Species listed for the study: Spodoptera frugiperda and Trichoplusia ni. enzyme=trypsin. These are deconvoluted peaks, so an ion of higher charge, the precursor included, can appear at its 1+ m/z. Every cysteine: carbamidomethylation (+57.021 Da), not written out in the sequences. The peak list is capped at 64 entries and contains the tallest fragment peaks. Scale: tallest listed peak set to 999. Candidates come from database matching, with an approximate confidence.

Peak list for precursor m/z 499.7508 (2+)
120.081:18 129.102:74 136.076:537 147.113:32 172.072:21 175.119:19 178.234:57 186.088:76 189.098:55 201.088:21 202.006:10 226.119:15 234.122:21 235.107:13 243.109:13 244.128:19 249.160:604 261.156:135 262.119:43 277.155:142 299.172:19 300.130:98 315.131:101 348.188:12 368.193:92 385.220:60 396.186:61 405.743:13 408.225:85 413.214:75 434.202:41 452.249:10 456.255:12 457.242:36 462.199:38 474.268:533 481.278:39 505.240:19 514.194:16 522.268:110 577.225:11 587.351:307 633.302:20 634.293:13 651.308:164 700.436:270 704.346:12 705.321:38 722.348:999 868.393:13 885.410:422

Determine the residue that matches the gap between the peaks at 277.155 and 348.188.
The two peaks differ by 71.033; this matches alanine (A), residue mass 71.037.

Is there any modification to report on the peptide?
No.

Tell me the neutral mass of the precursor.
Result 997.487 Da; calc: (m/z − 1.00728) × 2.

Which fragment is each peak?
y1 (147.11), y2 (261.16), y3 (408.23), y4 (522.27), y5 (651.31), y6 (722.35), y7 (885.41), b2 (277.16), b3 (348.19), y1-H2O (129.10), y2-NH3 (244.13), y4-NH3 (505.24), y5-H2O (633.30), y6-NH3 (705.32), y7-NH3 (868.39), y7-H2O++ (434.20), a2 (249.16), internal AE (201.09), internal NF-CO (234.12), internal YA (235.11), internal NF (262.12), internal AEN (315.13), internal AENF (462.20), F immonium (120.08), Y immonium (136.08)

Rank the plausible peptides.
LYAENFNK, probability 0.99